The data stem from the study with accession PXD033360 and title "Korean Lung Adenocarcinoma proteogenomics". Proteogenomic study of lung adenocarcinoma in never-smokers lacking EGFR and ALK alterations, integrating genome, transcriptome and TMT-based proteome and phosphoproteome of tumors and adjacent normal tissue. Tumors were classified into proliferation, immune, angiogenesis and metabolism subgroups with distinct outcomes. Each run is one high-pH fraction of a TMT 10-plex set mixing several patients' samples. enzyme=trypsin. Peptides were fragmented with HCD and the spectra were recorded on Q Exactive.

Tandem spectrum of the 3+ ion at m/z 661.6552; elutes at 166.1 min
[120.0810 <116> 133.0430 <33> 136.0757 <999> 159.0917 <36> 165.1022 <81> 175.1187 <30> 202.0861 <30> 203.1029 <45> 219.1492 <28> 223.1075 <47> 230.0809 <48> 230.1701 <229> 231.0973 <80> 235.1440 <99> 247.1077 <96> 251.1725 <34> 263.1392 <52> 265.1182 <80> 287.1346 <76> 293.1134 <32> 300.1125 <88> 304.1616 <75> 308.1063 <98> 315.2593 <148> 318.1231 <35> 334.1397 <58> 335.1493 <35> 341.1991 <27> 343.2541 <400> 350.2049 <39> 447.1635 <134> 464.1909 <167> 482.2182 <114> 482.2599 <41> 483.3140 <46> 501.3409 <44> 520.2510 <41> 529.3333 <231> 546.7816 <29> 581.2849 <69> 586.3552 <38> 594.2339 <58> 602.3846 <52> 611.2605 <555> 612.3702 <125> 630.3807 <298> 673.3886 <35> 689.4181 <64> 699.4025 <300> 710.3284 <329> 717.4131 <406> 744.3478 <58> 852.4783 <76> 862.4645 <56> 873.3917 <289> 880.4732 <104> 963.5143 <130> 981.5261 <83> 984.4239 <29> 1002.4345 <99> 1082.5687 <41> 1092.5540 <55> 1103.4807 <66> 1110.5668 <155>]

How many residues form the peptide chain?
The peptide has 13 residues.

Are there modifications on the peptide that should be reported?
Yes, the peptide carries a TMT 6/10/11-plex tag on the N-terminus and carbamidomethylation on C11.

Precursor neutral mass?
In daltons, 1981.944, from (m/z − 1.00728) × 3.

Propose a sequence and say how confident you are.
(tmt)-IWTSYTEYVFC(cam)RE
Conf.: almost certain

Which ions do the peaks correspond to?
136.0757: imm Y
611.2605: y_4
717.4131: b_4
343.2541: b_1
710.3284: y_5
699.4025: b_4-H2O
630.3807: b_3
873.3917: y_6
529.3333: b_2
230.1701: whole tag
464.1909: y_3
1110.5668: b_7
315.2593: a_1
447.1635: y_3-NH3
963.5143: b_6-H2O
612.3702: b_3-H2O
120.0810: imm F
880.4732: b_5
235.1440: int YV-CO
1002.4345: y_7
308.1063: int FC(cam)
247.1077: int YT-H2O
981.5261: b_6
231.0973: int TE
265.1182: int YT
852.4783: a_5
287.1346: y_2-NH3
304.1616: y_2
1103.4807: y_8
689.4181: a_4
594.2339: y_4-NH3
862.4645: b_5-H2O
1092.5540: b_7-H2O
263.1392: int YV
602.3846: a_3
203.1029: int TE-CO
501.3409: a_2
1082.5687: a_7
159.0917: imm W
133.0430: imm C(cam)
293.1134: int EY
984.4239: y_7-H2O

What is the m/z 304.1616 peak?
The m/z 304.1616 peak is y_2, meaning the last 2 residues (RE), charge 1+.

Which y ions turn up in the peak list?
y2, y3, y4, y5, y6, y7 and y8.

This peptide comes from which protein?
BTB/POZ domain-containing protein KCTD12 (KCTD12, Q96CX2), residues 313 to 325.

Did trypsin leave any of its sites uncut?
1 found, after R12.